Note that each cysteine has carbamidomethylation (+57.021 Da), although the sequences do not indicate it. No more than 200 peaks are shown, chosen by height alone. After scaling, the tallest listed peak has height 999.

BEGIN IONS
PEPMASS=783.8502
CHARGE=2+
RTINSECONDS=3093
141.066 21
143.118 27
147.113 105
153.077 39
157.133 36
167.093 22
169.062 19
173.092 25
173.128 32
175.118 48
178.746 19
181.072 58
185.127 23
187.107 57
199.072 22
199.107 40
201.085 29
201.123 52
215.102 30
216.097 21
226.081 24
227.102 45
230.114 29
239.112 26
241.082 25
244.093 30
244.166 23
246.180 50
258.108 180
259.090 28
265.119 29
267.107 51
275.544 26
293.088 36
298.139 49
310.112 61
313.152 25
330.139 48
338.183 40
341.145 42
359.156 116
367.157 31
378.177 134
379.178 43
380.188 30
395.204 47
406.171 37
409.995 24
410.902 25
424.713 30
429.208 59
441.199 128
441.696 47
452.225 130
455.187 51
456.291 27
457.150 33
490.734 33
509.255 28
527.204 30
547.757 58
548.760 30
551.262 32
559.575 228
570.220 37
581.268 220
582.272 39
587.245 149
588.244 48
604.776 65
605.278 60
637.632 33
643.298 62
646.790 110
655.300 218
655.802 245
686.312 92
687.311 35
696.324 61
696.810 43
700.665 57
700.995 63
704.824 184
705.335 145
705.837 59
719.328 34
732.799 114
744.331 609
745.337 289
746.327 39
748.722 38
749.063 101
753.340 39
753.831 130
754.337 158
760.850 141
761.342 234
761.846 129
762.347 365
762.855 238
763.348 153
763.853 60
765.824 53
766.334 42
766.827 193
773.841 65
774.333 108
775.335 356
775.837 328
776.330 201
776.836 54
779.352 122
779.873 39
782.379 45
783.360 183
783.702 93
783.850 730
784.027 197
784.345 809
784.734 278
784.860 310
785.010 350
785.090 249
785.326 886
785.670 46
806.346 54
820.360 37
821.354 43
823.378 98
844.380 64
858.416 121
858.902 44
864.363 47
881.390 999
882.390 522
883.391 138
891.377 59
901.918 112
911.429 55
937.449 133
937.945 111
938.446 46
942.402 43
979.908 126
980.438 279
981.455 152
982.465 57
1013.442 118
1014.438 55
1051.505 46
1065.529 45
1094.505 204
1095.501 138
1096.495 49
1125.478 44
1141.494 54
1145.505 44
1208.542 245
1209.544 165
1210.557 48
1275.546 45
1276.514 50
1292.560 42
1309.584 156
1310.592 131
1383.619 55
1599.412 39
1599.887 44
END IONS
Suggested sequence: [Carbamyl]-DVTNNVHYENYR
Probability: 0.99
Could also be: none found
Modifications: carbamylation on the N-terminus
Precursor mass error: -0.0 ppm
Explained intensity: 46%
Source protein: Septin-7 (SEPTIN7, Q16181)
Measured neutral mass: 1565.686 Da
Residues whose order the peaks leave open: D1-V2
Peak assignments: 175.118 is y1, 338.183 is y2, 452.225 is y3, 581.268 is y4, 744.331 is y5, 881.390 is y6, 441.199 is y6^2, 490.734 is y7^2, 1094.505 is y8, 547.757 is y8^2, 1208.542 is y9, 604.776 is y9^2, 1309.584 is y10, 655.300 is y10^2, 258.108 is b2, 359.156 is b3, 587.245 is b5, 686.312 is b6, 823.378 is b7, 864.363 is y6-NH3, 1292.560 is y10-NH3, 646.790 is y10-NH3^2, 696.324 is y11-NH3^2, 341.145 is b3-H2O, 455.187 is b4-H2O, 570.220 is b5-NH3, 806.346 is b7-NH3, 230.114 is a2, 775.335 is p-NH3^2, 783.850 is p^2, 173.128 is int(VT-CO), 201.123 is int(VT), 216.097 is int(TN), 226.081 is int(EN-H2O), 244.093 is int(EN), 330.139 is int(TNN), 429.208 is int(VTNN), 441.696 is y6^2 iso1, 582.272 is y4 iso1, 588.244 is b5 iso1, 605.278 is y9^2 iso1, 655.802 is y10^2 iso1, 687.311 is b6 iso1, 745.337 is y5 iso1, 775.837 is p-NH3^2 iso1, 784.345 is p^2 iso1, 882.390 is y6 iso1, 883.391 is y6 iso2, 1095.501 is y8 iso1, 1096.495 is y8 iso2, 1209.544 is y9 iso1, 1210.557 is y9 iso2, 1310.592 is y10 iso1

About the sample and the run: Material from Homo sapiens was analysed. The sample: strain: NB4; material: cells; medium: RPMI-1640; method: label-free nanoLC-MS/MS, Q Exactive, Top10 HCD. Digestion was done with trypsin. Fragmentation was carried out by HCD.